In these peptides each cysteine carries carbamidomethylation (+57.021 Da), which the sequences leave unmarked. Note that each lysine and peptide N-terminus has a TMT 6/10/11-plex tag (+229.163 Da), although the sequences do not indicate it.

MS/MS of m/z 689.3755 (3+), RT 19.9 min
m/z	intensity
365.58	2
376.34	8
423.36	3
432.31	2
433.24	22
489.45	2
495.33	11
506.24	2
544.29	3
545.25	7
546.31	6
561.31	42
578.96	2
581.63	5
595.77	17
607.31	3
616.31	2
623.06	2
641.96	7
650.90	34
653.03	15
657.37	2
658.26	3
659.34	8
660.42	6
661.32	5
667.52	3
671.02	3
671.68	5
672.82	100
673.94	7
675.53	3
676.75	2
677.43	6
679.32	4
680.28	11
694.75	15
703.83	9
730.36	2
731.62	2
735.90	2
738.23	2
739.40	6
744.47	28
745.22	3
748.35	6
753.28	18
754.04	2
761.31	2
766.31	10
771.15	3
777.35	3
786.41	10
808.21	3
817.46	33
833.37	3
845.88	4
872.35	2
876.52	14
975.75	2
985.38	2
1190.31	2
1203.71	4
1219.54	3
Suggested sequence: AGHPSSPPMVDTVQGK
ID confidence: 0.99
PTMs: only the fixed ones | Elemental formula: C84[13C]8H150N22[15N]2O27S | Mass error: +0.7 ppm | Bond coverage: 9 of 15 | Source protein: Carboxylesterase 1E (Ces1e, Q64176) | Location: 18-33 | Precursor neutral mass: 2065.105 Da | Termini: one end was not made by the enzyme | Order not shown by the fragments: A1-H3, P4-S5, P8-V10, D11-T12
Ion assignments:
365.58	2	unknown
376.34	8	y(1)+
423.36	3	unknown
432.31	2	b(7)++
433.24	22	y(2)+
489.45	2	unknown
495.33	11	b(3)+
506.24	2	unknown
544.29	3	y(3)-NH3+
545.25	7	unknown
546.31	6	unknown
561.31	42	y(3)+
578.96	2	unknown
581.63	5	unknown
595.77	17	b(10)++
607.31	3	unknown
616.31	2	unknown
623.06	2	unknown
641.96	7	unknown
650.90	34	y(10)++
653.03	15	unknown
657.37	2	unknown
658.26	3	unknown
659.34	8	unknown
660.42	6	unknown
661.32	5	unknown
667.52	3	unknown
671.02	3	unknown
671.68	5	unknown
672.82	100	unknown
673.94	7	unknown
675.53	3	unknown
676.75	2	unknown
677.43	6	unknown
679.32	4	b(5)+
680.28	11	unknown
694.75	15	y(11)++ or b(12)-H2O++
703.83	9	b(12)++
730.36	2	unknown
731.62	2	unknown
735.90	2	unknown
738.23	2	unknown
739.40	6	unknown
744.47	28	y(5)-NH3+ or b(13)-H2O++
745.22	3	unknown
748.35	6	b(6)-H2O+
753.28	18	b(13)++
754.04	2	unknown
761.31	2	unknown
766.31	10	b(6)+
771.15	3	unknown
777.35	3	unknown
786.41	10	y(13)++
808.21	3	unknown
817.46	33	b(14)++
833.37	3	unknown
845.88	4	unknown
872.35	2	unknown
876.52	14	y(6)+
975.75	2	unknown
985.38	2	unknown
1190.31	2	unknown
1203.71	4	y(9)+
1219.54	3	unknown

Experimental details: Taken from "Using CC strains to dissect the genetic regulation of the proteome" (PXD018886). Derived from Mus musculus. Sample details: material: liver; strain: Collaborative Cross inbred strains (mixed); mixed: 10 Collaborative Cross mice of both sexes plus pooled reference channel. Enzyme used for proteolysis: trypsin. Setup: Orbitrap Fusion Lumos, CID. Fragment masses are of low resolution, good to about 0.5 m/z.